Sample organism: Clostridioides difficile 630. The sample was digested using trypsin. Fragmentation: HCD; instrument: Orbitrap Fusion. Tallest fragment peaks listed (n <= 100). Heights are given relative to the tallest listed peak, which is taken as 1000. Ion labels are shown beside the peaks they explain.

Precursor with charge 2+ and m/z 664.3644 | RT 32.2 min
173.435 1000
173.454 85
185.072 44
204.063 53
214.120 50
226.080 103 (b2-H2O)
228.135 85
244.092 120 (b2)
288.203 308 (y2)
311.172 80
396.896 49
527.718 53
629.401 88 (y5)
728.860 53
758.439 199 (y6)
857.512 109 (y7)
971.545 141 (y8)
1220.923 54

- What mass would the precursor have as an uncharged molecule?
  In daltons, 1326.714, from (m/z − 1.00728) × 2.

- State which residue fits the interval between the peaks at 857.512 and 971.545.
  Subtraction gives 114.033, which matches the residue mass of asparagine (N) (114.043).

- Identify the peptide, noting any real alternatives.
  1) ENINVEIIDLR: 99%

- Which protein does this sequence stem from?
  Acetoin dehydrogenase E1 component (TPP-dependent beta subunit) (acoB, Q18CC3), residues 228 to 238.